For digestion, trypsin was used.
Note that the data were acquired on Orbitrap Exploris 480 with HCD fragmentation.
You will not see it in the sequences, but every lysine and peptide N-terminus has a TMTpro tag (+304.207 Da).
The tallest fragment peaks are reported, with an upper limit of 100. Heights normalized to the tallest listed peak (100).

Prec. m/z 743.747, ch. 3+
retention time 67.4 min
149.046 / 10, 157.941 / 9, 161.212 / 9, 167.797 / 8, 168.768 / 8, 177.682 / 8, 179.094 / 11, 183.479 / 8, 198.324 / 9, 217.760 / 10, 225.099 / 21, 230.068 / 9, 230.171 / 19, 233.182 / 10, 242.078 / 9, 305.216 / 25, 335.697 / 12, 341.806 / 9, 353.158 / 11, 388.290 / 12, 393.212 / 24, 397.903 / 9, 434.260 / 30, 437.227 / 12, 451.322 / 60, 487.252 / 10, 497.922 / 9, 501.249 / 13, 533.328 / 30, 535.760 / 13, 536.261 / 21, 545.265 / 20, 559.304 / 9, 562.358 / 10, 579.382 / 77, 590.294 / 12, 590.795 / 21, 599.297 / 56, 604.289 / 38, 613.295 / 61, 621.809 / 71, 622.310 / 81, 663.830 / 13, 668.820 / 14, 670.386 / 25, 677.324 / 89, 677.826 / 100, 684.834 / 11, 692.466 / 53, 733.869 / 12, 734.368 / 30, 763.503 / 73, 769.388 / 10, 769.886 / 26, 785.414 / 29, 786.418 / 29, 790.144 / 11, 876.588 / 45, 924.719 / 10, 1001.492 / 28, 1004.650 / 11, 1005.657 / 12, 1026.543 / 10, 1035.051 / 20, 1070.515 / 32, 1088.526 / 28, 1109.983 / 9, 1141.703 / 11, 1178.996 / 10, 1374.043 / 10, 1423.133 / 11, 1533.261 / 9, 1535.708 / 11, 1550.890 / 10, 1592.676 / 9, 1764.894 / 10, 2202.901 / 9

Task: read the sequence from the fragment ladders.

The precursor m/z of 743.747 at charge 3+ translates to a neutral mass of 2228.219 Da.

For the y series, read from the C-terminus and start from water plus a proton (19.018):
y1 451.322: +432.304 = K(+304.21)
y2 579.382: +128.060 = Q
y3 692.466: +113.084 = L/I
y4 763.503: +71.037 = A
y5 876.588: +113.085 = L/I
y6 1004.650: +128.062 = Q
y7 1141.703: +137.053 = H
Subtracting the last y ion from MH+: 1087.52 = residues not identified by this step

b series, N-terminal residue first, counted from a proton (1.007):
b1 434.260: +433.253 = E with the terminal +304.21
b2 533.328: +99.068 = V
b3 670.386: +137.058 = H
b4 785.414: +115.028 = D
b6 1001.492: +216.078 = a gap consistent with C + L/I, or D + T, or E + S
b7 1088.526: +87.034 = S

So far the sequence reads EVHD<gap 216.078>SHQLALQK, with masses in place of the unread parts. Any L could be I.

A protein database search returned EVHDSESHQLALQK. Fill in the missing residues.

216.078: SE, 216.075 by calculation
Whole peptide: calculated 2228.205 Da, measured 2228.219.

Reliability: 0.99
Peak identities:
mz,ion
451.322,y1+ +K
579.382,y2+ +Q
692.466,y3+ +L
763.503,y4+ +A
876.588,y5+ +L
1004.650,y6+ +Q
1141.703,y7+ +H
434.260,b1+ +E
533.328,b2+ +V
670.386,b3+ +H
335.697,b3++
785.414,b4+ +D
393.212,b4++
1001.492,b6+ +SE
501.249,b6++
1088.526,b7+ +S
613.295,b8++ +H
677.324,b9++ +Q
733.869,b10++ +L
769.388,b11++ +A
562.358,y2-NH3+
1070.515,b7-H2O+
535.760,b7-H2O++
604.289,b8-H2O++
225.099,int SH
353.158,int SHQ
305.216,cleaved tag
677.826,b9++ M+1
786.418,b4+ M+1
1005.657,y6+ M+1